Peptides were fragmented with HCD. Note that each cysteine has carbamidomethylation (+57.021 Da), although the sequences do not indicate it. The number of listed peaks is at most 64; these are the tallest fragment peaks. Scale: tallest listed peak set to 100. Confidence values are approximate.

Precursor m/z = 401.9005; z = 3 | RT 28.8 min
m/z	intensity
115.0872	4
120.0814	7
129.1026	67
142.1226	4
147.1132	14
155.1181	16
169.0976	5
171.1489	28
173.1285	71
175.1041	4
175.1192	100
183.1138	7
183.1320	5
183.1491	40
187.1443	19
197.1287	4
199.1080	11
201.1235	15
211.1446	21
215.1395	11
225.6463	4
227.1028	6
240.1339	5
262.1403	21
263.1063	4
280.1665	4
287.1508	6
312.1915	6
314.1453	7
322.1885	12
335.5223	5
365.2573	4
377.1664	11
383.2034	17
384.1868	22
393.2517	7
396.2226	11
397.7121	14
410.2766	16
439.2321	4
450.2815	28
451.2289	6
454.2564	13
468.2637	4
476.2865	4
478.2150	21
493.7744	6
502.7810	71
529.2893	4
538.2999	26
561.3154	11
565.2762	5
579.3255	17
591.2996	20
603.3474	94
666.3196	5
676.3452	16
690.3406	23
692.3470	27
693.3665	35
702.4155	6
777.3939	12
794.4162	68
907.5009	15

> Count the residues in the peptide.
Its length is 10 residues.

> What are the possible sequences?
KAPITNEFRK (0.99)

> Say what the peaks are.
[(120.0814, "Imm-F"), (129.1026, "y1-H2O"), (147.1132, "y1"), (183.1138, "b2-NH3"), (197.1287, "b4-NH3++"), (225.6463, "y3++"), (280.1665, "b3-NH3"), (312.1915, "internal PIT"), (335.5223, "y8+++"), (393.2517, "b4-NH3"), (396.2226, "prec-NH3+++"), (397.7121, "y6++"), (410.2766, "b4"), (450.2815, "y3"), (454.2564, "y7++"), (493.7744, "y8-H2O++"), (502.7810, "y8++"), (529.2893, "b9++"), (538.2999, "y9++"), (561.3154, "y4-H2O"), (579.3255, "y4"), (676.3452, "y5-NH3"), (693.3665, "y5"), (777.3939, "y6-NH3"), (794.4162, "y6"), (907.5009, "y7")]